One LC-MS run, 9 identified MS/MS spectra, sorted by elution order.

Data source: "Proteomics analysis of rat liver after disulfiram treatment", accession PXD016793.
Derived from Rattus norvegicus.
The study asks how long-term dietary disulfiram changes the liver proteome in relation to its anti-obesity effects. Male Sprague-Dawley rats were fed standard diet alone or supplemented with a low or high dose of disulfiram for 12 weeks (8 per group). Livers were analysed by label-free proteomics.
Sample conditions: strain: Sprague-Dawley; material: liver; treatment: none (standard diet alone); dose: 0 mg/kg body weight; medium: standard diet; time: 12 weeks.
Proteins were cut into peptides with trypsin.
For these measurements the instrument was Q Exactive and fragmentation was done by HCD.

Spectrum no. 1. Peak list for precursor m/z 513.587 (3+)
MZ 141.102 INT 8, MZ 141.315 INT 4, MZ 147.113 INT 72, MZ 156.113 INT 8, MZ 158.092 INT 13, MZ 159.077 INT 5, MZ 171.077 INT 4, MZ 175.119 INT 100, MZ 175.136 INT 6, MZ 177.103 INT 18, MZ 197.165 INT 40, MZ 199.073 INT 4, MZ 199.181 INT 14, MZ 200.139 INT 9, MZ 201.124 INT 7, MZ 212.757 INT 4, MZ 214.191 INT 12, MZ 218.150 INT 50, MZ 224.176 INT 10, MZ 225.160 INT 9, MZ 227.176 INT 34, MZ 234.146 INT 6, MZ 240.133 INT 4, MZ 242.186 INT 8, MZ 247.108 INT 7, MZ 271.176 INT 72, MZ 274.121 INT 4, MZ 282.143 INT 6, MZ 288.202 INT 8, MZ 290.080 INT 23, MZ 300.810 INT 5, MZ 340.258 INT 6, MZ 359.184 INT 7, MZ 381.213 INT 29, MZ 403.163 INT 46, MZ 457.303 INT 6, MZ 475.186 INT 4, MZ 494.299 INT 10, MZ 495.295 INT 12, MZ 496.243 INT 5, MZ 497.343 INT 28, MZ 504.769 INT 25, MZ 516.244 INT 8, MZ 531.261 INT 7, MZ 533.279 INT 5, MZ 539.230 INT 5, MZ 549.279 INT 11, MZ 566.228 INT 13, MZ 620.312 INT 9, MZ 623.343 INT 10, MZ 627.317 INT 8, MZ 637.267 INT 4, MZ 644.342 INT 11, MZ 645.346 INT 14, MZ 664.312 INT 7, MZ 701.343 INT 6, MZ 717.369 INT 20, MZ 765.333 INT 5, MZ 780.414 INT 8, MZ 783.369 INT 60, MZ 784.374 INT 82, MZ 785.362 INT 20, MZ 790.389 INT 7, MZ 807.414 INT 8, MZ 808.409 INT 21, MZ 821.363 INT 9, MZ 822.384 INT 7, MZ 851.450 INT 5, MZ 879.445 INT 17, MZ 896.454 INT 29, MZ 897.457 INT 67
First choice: HGRPTDGTPASWTR (very likely, 90%)
Annotated peaks: y1+ 175.119 | y6+ 717.369 | y1-NH3+ 158.092 | b5+ 549.279 | y5+ 620.312 | b6+ 664.312 | y6++ 359.184 | y4-H2O+ 531.261 | b8+ 822.384 | y13++ 701.343

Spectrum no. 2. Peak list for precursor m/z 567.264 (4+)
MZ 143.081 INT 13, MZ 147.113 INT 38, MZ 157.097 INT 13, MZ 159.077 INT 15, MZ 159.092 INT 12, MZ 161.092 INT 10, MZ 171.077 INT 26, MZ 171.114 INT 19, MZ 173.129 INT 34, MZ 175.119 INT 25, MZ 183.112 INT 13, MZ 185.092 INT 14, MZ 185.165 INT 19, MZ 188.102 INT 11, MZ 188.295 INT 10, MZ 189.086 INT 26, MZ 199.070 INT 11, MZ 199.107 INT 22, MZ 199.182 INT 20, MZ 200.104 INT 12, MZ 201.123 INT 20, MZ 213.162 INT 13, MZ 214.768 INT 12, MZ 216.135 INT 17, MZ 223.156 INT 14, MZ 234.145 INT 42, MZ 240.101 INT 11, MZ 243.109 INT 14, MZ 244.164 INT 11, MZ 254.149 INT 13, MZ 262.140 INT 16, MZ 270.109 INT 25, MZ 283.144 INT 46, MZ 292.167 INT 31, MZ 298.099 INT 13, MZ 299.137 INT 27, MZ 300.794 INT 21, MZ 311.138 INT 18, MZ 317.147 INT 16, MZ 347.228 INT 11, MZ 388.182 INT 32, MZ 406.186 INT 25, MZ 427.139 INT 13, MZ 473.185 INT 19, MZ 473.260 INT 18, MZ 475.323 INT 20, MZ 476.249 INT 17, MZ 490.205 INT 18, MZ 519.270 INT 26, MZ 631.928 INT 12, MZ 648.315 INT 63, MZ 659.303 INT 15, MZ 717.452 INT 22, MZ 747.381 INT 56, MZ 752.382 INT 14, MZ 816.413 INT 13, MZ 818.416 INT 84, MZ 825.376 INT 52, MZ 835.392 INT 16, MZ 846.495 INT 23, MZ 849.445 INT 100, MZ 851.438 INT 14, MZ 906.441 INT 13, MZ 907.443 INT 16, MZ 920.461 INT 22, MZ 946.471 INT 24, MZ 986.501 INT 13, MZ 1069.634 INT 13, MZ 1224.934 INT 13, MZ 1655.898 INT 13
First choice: YKPTC[+57.0215]NQVEC[+57.0215]HPYLNQSK (very likely, 90%)
Annotated peaks: y7+ 849.445 | y2+ 234.145 | y1+ 147.113 | b2+ 292.167 | y2-H2O+ 216.135 | y4+ 476.249 | y6+ 752.382 | y8+ 986.501
Likely interfering peptide: STQAVELAC[+57.0215]R (2+), giving y1+ 175.119 | b2+ 189.086 | b3+ 317.147 | b4+ 388.182 | y3+ 406.186 | y4+ 519.270 | y5+ 648.315 | y6+ 747.381 | y7+ 818.416

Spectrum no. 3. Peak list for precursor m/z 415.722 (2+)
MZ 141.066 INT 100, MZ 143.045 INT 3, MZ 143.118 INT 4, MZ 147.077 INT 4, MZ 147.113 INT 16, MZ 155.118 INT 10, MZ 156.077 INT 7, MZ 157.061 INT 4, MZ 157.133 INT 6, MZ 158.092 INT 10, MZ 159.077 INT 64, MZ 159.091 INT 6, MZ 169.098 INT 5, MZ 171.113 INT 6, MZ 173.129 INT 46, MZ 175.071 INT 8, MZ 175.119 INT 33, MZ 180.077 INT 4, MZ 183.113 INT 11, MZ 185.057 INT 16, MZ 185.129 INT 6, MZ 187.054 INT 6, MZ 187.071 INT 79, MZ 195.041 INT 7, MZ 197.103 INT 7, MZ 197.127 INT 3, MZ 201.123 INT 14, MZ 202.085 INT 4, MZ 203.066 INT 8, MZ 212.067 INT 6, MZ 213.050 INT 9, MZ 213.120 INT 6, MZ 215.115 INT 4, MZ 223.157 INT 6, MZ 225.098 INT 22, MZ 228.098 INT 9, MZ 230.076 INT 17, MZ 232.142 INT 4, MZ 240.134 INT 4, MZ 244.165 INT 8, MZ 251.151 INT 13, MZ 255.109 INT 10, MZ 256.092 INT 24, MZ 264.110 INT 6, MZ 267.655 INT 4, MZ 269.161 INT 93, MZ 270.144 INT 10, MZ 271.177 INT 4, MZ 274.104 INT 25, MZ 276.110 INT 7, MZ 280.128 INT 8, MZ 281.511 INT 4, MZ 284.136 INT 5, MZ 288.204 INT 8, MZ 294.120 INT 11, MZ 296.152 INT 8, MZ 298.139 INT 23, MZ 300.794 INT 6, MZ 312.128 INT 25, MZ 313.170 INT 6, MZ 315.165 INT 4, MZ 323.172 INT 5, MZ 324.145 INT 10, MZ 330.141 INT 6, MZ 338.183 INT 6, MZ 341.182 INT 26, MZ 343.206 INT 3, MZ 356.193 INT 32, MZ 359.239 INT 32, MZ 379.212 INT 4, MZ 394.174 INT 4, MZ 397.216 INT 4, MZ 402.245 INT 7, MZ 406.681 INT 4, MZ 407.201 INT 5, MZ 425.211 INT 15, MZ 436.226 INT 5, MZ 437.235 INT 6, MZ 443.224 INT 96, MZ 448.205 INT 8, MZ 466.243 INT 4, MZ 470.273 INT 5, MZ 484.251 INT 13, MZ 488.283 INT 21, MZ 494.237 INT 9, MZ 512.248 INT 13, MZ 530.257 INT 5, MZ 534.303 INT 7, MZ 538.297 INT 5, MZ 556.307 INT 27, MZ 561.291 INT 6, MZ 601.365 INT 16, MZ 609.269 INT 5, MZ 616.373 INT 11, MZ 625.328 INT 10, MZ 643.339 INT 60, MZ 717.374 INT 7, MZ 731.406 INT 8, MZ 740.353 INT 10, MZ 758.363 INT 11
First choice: DNLEALR (very likely, 90%)
Annotated peaks: y1+ 175.119 | y3+ 359.239 | y4+ 488.283 | b2+ 230.076 | y5+ 601.365 | y1-NH3+ 158.092 | b2-NH3+ 213.050 | y2+ 288.204 | b2-H2O+ 212.067 | y4-H2O+ 470.273 | y2-NH3+ 271.177 | a3+ 315.165 | a2+ 202.085

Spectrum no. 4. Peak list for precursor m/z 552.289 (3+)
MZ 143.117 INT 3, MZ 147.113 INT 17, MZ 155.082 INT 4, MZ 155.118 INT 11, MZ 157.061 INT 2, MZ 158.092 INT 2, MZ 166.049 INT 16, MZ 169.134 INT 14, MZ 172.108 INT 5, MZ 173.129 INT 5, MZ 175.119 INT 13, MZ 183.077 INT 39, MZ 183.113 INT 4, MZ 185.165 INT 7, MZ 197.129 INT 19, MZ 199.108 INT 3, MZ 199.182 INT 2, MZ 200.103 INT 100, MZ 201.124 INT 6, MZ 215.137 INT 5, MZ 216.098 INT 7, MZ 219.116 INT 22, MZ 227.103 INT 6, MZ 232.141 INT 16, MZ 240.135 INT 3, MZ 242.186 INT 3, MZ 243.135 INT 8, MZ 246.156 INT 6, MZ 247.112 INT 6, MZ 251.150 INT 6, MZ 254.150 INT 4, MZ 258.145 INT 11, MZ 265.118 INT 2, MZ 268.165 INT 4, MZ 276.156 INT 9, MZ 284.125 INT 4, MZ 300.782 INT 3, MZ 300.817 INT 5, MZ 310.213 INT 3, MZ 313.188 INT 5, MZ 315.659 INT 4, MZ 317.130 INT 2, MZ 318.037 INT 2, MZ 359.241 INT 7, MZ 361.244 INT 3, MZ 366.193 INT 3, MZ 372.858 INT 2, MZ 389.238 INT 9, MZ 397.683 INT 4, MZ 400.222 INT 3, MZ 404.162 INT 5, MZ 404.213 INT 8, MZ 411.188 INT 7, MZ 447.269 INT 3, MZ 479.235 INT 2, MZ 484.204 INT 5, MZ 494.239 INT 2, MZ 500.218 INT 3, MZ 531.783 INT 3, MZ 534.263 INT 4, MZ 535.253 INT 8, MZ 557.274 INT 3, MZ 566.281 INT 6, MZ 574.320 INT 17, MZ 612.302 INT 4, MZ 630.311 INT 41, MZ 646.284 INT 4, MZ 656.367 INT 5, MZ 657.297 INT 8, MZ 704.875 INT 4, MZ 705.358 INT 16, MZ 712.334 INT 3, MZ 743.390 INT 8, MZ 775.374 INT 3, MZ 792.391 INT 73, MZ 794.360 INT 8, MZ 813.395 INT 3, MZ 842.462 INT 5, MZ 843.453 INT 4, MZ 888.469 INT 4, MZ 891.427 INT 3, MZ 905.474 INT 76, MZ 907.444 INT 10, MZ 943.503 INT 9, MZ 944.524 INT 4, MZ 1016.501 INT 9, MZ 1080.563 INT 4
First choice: M[+15.9949]VSQIHTVIPEGAEK (near certain, 99%)
Annotated peaks: y6+ 630.311 | a2+ 219.116 | y1+ 147.113 | y2-H2O+ 258.145 | y9+ 943.503 | y2+ 276.156 | y4+ 404.213 | y7+ 743.390 | b2+ 247.112 | y8+ 842.462 | y10+ 1080.563 | y6++ 315.659 | y6-H2O+ 612.302 | b2-CH4SO+ 183.113 | y13++ 704.875 | b6+ 712.334 | b5-H2O+ 557.274 | y10-H2O++ 531.783 | b7+ 813.395

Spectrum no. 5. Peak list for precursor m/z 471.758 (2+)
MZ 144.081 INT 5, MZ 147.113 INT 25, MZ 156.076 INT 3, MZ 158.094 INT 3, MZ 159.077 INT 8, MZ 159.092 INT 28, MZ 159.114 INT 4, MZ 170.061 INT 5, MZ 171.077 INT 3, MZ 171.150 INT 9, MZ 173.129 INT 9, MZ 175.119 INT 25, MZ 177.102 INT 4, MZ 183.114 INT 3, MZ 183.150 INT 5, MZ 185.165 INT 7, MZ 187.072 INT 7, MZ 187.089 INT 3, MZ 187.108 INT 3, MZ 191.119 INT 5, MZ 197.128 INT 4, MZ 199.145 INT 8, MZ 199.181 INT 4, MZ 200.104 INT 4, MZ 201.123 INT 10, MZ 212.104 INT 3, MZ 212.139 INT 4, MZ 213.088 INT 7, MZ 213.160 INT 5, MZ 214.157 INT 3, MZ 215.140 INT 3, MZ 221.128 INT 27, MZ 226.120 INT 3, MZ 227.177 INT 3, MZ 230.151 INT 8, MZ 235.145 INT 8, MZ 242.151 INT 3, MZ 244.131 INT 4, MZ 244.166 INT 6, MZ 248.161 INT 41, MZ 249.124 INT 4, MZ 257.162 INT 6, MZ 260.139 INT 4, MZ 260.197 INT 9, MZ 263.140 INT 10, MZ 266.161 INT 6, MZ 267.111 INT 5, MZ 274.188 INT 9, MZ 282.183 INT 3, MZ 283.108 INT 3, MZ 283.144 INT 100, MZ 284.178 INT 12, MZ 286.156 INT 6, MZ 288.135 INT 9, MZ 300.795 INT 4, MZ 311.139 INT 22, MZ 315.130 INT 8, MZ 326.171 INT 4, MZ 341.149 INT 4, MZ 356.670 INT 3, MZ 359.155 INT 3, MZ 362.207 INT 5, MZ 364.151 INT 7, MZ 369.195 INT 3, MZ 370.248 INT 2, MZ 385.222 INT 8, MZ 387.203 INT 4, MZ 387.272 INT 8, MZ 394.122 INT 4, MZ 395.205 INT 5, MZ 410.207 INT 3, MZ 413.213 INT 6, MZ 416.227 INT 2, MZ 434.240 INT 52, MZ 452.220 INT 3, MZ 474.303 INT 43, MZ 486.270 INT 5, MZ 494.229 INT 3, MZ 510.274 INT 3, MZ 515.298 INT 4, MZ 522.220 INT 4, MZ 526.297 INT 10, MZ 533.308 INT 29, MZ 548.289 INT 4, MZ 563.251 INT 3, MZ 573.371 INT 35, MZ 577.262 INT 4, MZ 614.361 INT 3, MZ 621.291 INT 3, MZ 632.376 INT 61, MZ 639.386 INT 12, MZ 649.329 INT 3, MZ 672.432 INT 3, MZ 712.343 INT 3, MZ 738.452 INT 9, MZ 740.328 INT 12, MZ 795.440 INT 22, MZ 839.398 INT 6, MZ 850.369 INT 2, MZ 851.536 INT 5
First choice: FYVVWTK (near certain, 99%)
Annotated peaks: a2+ 283.144 | y5+ 632.376 | y3+ 434.240 | y2+ 248.161 | y4+ 533.308 | immonium W 159.092 | y1+ 147.113 | b2+ 311.139 | y6+ 795.440 | YV internal 263.140 | WT internal 288.135 | VV-CO internal 171.150 | y2-H2O+ 230.151 | VV internal 199.145 | VVW internal 385.222 | YV-CO internal 235.145 | VW internal 286.156 | YVV internal 362.207 | VVWT internal 486.270 | WT-CO internal 260.139 | VWT internal 387.203 | YVVW internal 548.289 | y4-H2O+ 515.298 | y5-H2O+ 614.361 | b3+ 410.207 | y3-H2O+ 416.227
Likely interfering peptide: AFKDDYVVSLVR (3+), giving y1+ 175.119 | y2+ 274.188 | y3+ 387.272 | y4+ 474.303 | y5+ 573.371 | b5+ 577.262 | b6+ 740.328 | b7+ 839.398

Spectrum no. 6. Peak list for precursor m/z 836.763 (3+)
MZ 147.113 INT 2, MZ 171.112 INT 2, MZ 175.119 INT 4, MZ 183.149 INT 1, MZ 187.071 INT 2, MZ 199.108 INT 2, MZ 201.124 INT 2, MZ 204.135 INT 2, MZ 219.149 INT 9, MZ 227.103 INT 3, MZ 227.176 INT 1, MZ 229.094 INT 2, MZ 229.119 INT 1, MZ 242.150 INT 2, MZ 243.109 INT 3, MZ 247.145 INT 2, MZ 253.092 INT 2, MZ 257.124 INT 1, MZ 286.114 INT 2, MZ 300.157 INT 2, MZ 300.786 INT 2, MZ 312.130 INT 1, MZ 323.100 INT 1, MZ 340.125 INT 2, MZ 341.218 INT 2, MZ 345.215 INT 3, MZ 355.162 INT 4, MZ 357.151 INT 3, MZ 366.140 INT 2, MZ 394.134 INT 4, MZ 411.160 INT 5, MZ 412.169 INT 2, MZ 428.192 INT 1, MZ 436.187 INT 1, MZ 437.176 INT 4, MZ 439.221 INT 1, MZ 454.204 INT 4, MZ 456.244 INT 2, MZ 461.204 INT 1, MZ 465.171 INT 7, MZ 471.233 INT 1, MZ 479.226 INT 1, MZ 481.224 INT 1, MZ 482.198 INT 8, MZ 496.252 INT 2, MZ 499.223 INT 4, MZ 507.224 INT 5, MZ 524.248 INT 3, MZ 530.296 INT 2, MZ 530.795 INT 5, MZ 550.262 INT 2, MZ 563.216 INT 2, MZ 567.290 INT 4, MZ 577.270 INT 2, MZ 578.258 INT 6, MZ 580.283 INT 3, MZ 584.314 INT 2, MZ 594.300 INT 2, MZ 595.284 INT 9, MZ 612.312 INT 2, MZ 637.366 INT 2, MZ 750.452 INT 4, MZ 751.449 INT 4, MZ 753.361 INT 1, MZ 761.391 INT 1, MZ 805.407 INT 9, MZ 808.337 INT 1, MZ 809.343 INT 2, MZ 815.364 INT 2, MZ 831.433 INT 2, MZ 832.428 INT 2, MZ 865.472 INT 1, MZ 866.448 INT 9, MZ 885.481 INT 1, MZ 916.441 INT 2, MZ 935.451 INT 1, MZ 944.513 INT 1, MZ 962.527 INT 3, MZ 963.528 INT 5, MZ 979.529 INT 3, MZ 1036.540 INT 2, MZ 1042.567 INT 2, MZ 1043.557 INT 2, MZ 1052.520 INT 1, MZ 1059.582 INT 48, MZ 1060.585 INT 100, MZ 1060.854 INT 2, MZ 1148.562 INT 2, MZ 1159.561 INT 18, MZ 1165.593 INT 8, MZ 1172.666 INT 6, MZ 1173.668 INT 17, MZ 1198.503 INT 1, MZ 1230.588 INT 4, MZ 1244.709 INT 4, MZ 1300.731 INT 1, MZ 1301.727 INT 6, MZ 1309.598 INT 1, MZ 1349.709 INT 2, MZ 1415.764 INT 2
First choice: KYM[+15.9949]NSLLIGELAPEQPSFEPTK (very likely, 90%)
Annotated peaks: y10+ 1159.561 | b7+ 866.448 | y7+ 805.407 | b10+ 1165.593 | y11+ 1230.588 | y3+ 345.215 | b8+ 979.529 | y10++ 580.283 | y1+ 147.113 | y8-NH3+ 916.441 | b9+ 1036.540 | b12+ 1349.709 | y4-H2O+ 456.244 | b10-NH3+ 1148.562 | b5-NH3++ 312.130 | y4-NH3++ 229.119 | b6+ 753.361
Likely interfering peptide: AANNGALPPDLSYIVR (2+), giving y1+ 175.119 | b3+ 257.124 | b5+ 428.192 | b6+ 499.223 | b7+ 612.312 | y5+ 637.366 | y6+ 750.452 | y7+ 865.472 | y8+ 962.527 | y9+ 1059.582 | y10+ 1172.666 | y12+ 1300.731

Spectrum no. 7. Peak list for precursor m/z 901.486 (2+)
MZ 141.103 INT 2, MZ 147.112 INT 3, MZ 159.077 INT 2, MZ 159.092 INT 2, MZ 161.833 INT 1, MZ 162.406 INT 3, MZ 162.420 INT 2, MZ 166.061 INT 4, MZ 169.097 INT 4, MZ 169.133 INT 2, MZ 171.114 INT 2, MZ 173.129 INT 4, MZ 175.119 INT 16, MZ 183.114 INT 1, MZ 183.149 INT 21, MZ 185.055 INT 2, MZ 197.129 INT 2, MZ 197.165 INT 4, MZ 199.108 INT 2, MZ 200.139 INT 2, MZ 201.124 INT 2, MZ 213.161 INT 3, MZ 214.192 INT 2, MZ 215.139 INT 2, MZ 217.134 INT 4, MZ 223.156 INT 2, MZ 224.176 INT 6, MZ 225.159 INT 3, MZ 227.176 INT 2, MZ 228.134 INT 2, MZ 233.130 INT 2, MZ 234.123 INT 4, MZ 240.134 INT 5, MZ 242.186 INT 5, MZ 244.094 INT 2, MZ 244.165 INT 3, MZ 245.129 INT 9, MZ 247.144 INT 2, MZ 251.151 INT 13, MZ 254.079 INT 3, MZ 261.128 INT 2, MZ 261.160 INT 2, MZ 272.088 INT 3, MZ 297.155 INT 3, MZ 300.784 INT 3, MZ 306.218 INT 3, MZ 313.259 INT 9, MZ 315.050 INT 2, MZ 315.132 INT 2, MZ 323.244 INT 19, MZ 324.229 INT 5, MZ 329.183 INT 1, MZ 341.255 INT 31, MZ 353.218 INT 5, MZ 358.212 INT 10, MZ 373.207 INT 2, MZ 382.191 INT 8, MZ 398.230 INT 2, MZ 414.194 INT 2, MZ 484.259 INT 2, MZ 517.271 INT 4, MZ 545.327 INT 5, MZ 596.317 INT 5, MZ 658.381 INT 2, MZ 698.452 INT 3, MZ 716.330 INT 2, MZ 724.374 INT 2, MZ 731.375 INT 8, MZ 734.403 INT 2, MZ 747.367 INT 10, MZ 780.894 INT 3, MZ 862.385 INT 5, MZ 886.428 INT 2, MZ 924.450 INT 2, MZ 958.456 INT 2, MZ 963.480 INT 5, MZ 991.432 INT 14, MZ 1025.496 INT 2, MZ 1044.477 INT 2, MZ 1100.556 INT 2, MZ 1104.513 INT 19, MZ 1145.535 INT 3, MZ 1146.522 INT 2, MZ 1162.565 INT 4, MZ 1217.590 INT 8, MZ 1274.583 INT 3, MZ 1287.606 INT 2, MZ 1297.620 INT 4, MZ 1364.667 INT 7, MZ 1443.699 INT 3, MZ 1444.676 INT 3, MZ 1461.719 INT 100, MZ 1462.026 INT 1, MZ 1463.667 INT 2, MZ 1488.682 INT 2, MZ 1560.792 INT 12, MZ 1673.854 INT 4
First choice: KLVPFLLEDTENLDR (near certain, 99%)
Annotated peaks: y12+ 1461.719 | b3+ 341.255 | b3-H2O+ 323.244 | y9+ 1104.513 | y1+ 175.119 | y8+ 991.432 | y13+ 1560.792 | y6+ 747.367 | PFL internal 358.212 | a3+ 313.259 | PF internal 245.129 | y10+ 1217.590 | y12++ 731.375 | y11+ 1364.667 | b2-H2O+ 224.176 | b2+ 242.186 | b3-NH3+ 324.229 | y7+ 862.385 | PF-CO internal 217.134 | y14+ 1673.854 | y4+ 517.271 | y13++ 780.894 | b6+ 698.452 | b2-NH3+ 225.159 | y12-H2O+ 1443.699 | LV internal 213.161 | y12-NH3+ 1444.676 | VP internal 197.129 | LL internal 227.176 | VP-CO internal 169.133 | a2+ 214.192 | EN internal 244.094 | NL internal 228.134 | FL internal 261.160 | NL-CO internal 200.139

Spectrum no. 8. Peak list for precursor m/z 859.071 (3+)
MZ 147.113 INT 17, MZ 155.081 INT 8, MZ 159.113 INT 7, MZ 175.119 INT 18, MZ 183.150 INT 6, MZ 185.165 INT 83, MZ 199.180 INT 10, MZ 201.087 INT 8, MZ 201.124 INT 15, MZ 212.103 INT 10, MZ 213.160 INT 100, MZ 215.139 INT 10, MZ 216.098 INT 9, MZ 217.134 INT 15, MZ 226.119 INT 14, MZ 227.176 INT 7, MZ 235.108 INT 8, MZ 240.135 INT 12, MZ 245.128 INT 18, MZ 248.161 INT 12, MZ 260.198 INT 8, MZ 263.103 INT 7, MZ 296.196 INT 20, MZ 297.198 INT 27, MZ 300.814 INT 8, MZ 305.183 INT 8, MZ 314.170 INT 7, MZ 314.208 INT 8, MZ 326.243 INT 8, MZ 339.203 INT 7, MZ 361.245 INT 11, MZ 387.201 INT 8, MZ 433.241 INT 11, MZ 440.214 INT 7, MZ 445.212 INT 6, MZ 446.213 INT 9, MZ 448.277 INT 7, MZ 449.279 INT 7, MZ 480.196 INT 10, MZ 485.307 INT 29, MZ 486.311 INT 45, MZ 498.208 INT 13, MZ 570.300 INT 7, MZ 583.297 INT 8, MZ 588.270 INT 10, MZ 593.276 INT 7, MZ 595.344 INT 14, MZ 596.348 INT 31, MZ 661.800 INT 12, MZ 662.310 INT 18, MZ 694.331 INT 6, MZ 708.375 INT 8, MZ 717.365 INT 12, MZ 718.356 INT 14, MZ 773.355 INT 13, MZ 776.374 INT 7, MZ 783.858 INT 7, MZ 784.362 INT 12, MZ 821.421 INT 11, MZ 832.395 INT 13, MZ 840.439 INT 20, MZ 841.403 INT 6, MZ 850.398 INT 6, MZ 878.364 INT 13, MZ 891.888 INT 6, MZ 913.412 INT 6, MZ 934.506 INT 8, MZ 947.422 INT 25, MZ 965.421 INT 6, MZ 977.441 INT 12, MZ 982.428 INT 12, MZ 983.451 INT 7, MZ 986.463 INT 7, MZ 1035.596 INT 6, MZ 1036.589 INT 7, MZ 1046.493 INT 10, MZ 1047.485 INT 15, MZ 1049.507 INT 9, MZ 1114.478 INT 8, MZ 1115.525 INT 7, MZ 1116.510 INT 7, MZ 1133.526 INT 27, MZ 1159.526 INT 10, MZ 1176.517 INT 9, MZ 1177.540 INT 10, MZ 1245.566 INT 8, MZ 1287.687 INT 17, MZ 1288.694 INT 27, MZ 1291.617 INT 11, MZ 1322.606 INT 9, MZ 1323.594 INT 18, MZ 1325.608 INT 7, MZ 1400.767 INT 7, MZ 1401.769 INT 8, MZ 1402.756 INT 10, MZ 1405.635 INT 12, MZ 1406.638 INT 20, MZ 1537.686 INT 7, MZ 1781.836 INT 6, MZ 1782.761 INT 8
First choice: KEPGAYDWSSIVQHVC[+57.0215]ELEGDR (very likely, 90%)
Annotated peaks: b8+ 947.422 | y11-H2O++ 662.310 | y1+ 175.119 | y11-H2O+ 1323.594 | y7+ 878.364 | y20+++ 773.355 | b2-H2O+ 240.135 | y8+ 977.441 | y20++ 1159.526 | y9+ 1114.478
Likely interfering peptide: LVLPGGIDTHTHMQFPFMGSQSVDDFHQGTK (4+), giving y1+ 147.113 | b2+ 213.160 | y2+ 248.161 | y3+ 305.183 | b3+ 326.243 | y4+ 433.241 | y5+ 570.300 | y6+ 717.365 | y7+ 832.395 | y9+ 1046.493 | y10+ 1133.526 | y13+ 1405.635

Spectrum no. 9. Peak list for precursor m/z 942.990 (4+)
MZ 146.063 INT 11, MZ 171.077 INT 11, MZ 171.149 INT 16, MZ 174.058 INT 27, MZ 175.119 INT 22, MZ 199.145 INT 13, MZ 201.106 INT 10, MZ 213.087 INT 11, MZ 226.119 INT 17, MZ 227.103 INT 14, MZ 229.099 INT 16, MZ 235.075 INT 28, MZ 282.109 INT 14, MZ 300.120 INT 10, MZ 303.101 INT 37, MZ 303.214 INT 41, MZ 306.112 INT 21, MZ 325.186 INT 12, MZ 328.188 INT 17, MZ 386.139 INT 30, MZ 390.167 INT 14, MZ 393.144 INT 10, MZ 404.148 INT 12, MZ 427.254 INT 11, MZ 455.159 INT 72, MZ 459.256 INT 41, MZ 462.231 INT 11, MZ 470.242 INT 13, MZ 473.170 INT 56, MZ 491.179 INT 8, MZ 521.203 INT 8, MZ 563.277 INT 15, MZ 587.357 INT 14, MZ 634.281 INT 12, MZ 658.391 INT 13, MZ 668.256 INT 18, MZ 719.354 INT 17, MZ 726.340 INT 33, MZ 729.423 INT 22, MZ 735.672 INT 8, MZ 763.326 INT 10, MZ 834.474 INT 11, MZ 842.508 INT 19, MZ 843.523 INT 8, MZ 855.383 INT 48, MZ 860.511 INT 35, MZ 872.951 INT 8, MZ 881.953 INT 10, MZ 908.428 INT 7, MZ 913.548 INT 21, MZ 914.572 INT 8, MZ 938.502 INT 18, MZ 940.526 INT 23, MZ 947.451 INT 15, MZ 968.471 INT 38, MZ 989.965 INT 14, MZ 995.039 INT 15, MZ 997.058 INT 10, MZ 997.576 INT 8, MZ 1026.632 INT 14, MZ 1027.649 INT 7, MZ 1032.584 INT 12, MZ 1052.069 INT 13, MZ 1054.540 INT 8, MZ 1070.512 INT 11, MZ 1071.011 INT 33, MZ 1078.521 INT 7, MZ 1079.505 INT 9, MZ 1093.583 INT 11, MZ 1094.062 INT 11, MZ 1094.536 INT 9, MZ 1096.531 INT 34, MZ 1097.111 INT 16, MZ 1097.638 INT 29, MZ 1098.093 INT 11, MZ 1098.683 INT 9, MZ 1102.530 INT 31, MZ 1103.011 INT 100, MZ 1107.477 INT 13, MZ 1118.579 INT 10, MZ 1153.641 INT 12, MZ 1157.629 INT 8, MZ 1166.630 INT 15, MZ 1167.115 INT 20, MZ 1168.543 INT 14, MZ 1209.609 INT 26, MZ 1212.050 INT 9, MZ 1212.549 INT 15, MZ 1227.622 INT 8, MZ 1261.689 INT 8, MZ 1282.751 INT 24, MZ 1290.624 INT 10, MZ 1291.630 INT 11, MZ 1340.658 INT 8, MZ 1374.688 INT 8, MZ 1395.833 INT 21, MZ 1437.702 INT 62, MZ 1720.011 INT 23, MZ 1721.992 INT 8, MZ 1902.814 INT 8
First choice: VVEVLAGEGHLYSHISALLNTQPMLQLEYTATDR (near certain, 99%)
Annotated peaks: y12+ 1437.702 | y7+ 855.383 | y8+ 968.471 | y9+ 1096.531 | y6+ 726.340 | y10+ 1209.609 | y1+ 175.119 | b18++ 938.502 | y12++ 719.354 | b3+ 328.188 | a2+ 171.149 | b19++ 995.039 | y5+ 563.277 | b22++ 1166.630 | b2+ 199.145 | QPML internal 470.242 | b20++ 1052.069 | b21-NH3++ 1094.062 | b4+ 427.254 | b21-H2O++ 1093.583 | y4+ 462.231 | b17++ 881.953 | y9-NH3+ 1079.505 | y11+ 1340.658 | b17-H2O++ 872.951 | b22-H2O++ 1157.629 | y9-H2O+ 1078.521